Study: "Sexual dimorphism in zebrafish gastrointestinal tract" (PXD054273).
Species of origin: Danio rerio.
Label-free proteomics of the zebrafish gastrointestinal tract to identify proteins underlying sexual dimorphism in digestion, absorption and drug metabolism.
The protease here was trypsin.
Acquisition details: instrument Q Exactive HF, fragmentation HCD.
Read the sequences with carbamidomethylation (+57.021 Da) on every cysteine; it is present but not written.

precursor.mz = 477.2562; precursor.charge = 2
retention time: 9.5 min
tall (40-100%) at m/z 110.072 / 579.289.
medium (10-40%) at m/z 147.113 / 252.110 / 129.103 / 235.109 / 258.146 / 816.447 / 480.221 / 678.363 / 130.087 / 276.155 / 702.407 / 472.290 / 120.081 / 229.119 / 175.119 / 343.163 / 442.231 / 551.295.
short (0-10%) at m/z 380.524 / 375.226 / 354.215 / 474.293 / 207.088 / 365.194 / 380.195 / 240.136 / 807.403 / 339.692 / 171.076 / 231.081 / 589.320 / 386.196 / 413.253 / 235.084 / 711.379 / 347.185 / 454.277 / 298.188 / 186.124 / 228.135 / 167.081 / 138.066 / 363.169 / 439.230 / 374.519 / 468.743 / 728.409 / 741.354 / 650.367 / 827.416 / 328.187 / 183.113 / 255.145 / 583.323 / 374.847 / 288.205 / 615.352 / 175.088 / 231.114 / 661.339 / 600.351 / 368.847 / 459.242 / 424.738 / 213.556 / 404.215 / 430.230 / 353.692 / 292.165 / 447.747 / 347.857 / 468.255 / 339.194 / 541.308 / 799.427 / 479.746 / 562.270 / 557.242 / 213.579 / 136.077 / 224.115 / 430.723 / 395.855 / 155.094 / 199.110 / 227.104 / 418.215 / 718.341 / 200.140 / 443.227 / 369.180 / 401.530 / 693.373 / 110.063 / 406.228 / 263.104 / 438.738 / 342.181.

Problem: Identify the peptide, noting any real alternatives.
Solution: HNIDVVEK
How sure: very high

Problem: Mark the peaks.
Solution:
110.072,immonium H
129.103,y1-H2O
130.087,y1-NH3
147.113,y1
200.140,int(NI-CO)
224.115,a2
228.135,int(NI)
229.119,int(ID)
235.084,b2-NH3
252.110,b2
258.146,y2-H2O
276.155,y2
328.187,int(IDV)
343.163,int(NID)
347.185,b3-H2O
365.194,b3
375.226,y3
442.231,int(NIDV)
468.255,p-H2O++
468.743,p-NH3++
474.293,y4
480.221,b4
551.295,a5
579.289,b5
589.320,y5
650.367,a6
678.363,b6
702.407,y6
799.427,y7-NH3
807.403,b7
816.447,y7